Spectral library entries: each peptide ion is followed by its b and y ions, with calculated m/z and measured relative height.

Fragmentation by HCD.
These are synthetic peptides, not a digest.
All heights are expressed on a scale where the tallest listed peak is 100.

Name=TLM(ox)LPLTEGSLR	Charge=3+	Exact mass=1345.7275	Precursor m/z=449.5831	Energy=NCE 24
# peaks
175.119 14.0 y1+
215.139 31.0 b2+
281.153 3.0 y5++
331.677 37.0 y6++
362.174 25.0 b3+
375.235 2.0 y3+
432.257 94.0 y4+
436.745 14.0 y8++
475.258 55.0 b4+
493.287 3.0 y9++
561.299 100.0 y5+
566.805 7.0 y10++
572.311 55.0 b5+
662.347 77.0 y6+
685.395 42.0 b6+
775.431 4.0 y7+
786.443 6.0 b7+
872.484 9.0 y8+
$$$$

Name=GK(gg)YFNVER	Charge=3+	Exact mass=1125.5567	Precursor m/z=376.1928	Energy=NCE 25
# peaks
175.119 25.0 y1+
202.119 7.0 y3++
259.140 2.0 y4++
300.167 20.0 b2+
304.162 66.0 y2+
332.674 3.0 y5++
403.230 80.0 y3+
414.206 3.0 y6++
463.230 41.0 b3+
517.273 100.0 y4+
610.298 15.0 b4+
664.341 29.0 y5+
724.341 8.0 b5+
827.405 12.0 y6+
$$$$

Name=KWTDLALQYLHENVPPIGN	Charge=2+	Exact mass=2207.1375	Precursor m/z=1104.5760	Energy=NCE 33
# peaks
303.166 1.0 y3+
315.182 2.0 b2+
400.219 14.0 y4+
416.229 2.0 b3+
497.272 100.0 y5+
531.256 4.0 b4+
596.340 2.0 y6+
644.340 3.0 b5+
685.367 1.0 b11++
715.377 3.0 b6+
749.888 3.0 b12++
806.910 6.0 b13++
828.461 3.0 b7+
856.444 5.0 b14++
904.970 3.0 b15++
956.520 3.0 b8+
976.485 2.0 y9+
1119.583 3.0 b9+
1232.667 3.0 b10+
1369.726 2.0 b11+
$$$$

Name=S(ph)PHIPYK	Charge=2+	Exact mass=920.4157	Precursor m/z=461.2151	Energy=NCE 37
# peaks
147.113 100.0 y1+
310.176 54.0 y2+
329.190 8.0 y5++
377.716 7.0 y6++
402.117 11.0 b3+
407.229 46.0 y3+
515.201 9.0 b4+
520.313 18.0 y4+
$$$$

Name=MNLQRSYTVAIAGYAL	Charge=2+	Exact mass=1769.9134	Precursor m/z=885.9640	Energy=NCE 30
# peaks
132.102 10.0 y1+
203.139 36.0 y2+
246.091 11.0 b2+
359.175 2.0 b3+
366.202 12.0 y3+
423.224 6.0 y4+
494.261 11.0 y5+
497.742 12.0 b8++
547.277 38.0 b9++
582.795 93.0 b10++
607.345 6.0 y6+
639.337 27.0 b11++
643.334 9.0 b5+
674.856 18.0 b12++
703.366 12.0 b13++
730.366 5.0 b6+
820.444 3.0 y15++
893.430 9.0 b7+
994.477 23.0 b8+
1093.546 35.0 b9+
1164.583 100.0 b10+
1277.667 53.0 b11+
1348.704 32.0 b12+
1405.726 57.0 b13+
1568.789 5.0 b14+
$$$$

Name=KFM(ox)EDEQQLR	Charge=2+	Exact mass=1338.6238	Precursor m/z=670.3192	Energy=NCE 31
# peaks
175.119 52.9 y1+
276.171 29.4 b2+
288.203 17.6 y2+
416.262 17.6 y3+
423.206 11.8 b3+
532.737 5.9 y8++
544.320 35.3 y4+
552.249 5.9 b4+
606.272 17.6 y9++
667.276 17.6 b5+
673.363 82.4 y5+
788.390 64.7 y6+
917.432 100.0 y7+
924.377 11.8 b7+
1052.435 11.8 b8+
1064.468 82.4 y8+
1211.536 76.5 y9+
$$$$

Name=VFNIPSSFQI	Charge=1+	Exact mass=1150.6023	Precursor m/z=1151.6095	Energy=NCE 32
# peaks
247.144 18.0 b2+
260.160 9.0 y2+
361.187 73.0 b3+
407.229 7.0 y3+
474.271 9.0 b4+
571.324 3.0 b5+
581.293 2.0 y5+
678.346 100.0 y6+
745.388 2.0 b7+
791.430 8.0 y7+
892.456 4.0 b8+
1020.515 2.0 b9+
$$$$

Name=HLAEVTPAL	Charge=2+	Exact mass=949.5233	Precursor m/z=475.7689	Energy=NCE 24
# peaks
132.102 20.0 y1+
203.139 3.0 y2+
251.150 8.0 b2+
300.192 100.0 y3+
322.187 2.0 b3+
326.177 5.0 b6++
374.703 9.0 b7++
401.239 6.0 y4+
410.222 6.0 b8++
451.230 6.0 b4+
550.298 16.0 b5+
651.346 96.0 b6+
819.436 36.0 b8+
$$$$

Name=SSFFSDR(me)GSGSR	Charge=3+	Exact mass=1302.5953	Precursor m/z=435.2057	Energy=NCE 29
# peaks
175.071 12.0 b2+
175.119 3.0 y1+
317.175 15.0 y6++
322.140 1.0 b3+
374.688 3.0 y7++
418.204 49.0 y8++
463.226 4.0 y5+
491.739 100.0 y9++
565.273 91.0 y10++
608.789 19.0 y11++
$$$$

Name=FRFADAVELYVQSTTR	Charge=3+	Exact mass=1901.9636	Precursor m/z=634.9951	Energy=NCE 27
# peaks
175.119 6.0 y1+
276.167 7.0 y2+
296.656 3.0 y5++
346.190 11.0 y6++
354.677 4.0 b6++
377.214 12.0 y3+
404.211 11.0 b7++
427.722 9.0 y7++
464.246 45.0 y4+
468.732 25.0 b8++
484.264 5.0 y8++
525.274 23.0 b9++
592.305 100.0 y5+
606.806 11.0 b10++
637.309 10.0 b5+
656.340 5.0 b11++
691.373 89.0 y6+
708.346 35.0 b6+
763.886 2.0 b13++
807.415 33.0 b7+
854.437 84.0 y7+
936.457 94.0 b8+
967.521 23.0 y8+
1049.542 58.0 b9+
1096.563 12.0 y9+
1212.605 23.0 b10+
1311.673 5.0 b11+
$$$$

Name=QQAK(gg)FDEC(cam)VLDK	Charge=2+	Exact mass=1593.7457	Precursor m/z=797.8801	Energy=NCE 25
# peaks
147.113 16.0 y1+
257.124 20.0 b2+
262.140 30.0 y2+
328.162 8.0 b3+
375.224 28.0 y3+
474.292 8.0 y4+
570.299 4.0 b4+
634.303 37.0 y9++
669.822 33.0 y10++
724.827 3.0 b11++
763.365 21.0 y6+
878.392 46.0 y7+
1025.461 100.0 y8+
1121.468 4.0 b8+
1220.536 4.0 b9+
1267.599 22.0 y9+
1333.620 4.0 b10+
1338.636 36.0 y10+
$$$$

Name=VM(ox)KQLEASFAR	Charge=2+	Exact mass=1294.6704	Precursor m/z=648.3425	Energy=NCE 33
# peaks
175.119 12.0 y1+
246.156 4.0 y2+
247.111 29.0 b2+
375.206 8.0 b3+
393.224 6.0 y3+
480.257 12.0 y4+
503.265 11.0 b4+
525.291 50.0 y9++
551.294 40.0 y5+
598.808 26.0 y10++
616.349 40.0 b5+
680.336 53.0 y6+
745.391 1.0 b6+
793.420 99.0 y7+
903.460 15.0 b8+
921.479 100.0 y8+
1049.574 81.0 y9+
$$$$

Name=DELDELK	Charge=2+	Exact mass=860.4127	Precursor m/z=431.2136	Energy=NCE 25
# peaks
147.113 9.0 y1+
245.077 50.0 b2+
260.197 15.0 y2+
309.179 2.0 y5++
358.161 10.0 b3+
389.239 6.0 y3+
473.188 1.0 b4+
504.266 40.0 y4+
617.350 100.0 y5+
746.393 2.0 y6+
$$$$

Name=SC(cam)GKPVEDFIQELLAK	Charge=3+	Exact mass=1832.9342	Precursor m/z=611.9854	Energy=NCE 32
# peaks
147.113 18.0 y1+
218.150 36.0 y2+
248.070 40.0 b2+
305.091 7.0 b3+
315.157 1.0 b6++
331.234 28.0 y3+
351.213 4.0 y6++
379.679 4.0 b7++
407.755 8.0 y7++
433.186 9.0 b4+
437.192 19.0 b8++
444.318 23.0 y4+
481.289 1.0 y8++
510.726 11.0 b9++
530.239 1.0 b5+
567.268 2.0 b10++
573.361 38.0 y5+
629.308 11.0 b6+
631.298 3.0 b11++
695.819 4.0 b12++
701.419 100.0 y6+
758.350 10.0 b7+
765.432 1.0 y13++
793.943 8.0 y14++
814.503 39.0 y7+
873.377 45.0 b8+
961.572 8.0 y8+
1020.445 39.0 b9+
1076.599 8.0 y9+
1133.530 6.0 b10+
1205.641 6.0 y10+
1304.710 1.0 y11+
1401.762 4.0 y12+
$$$$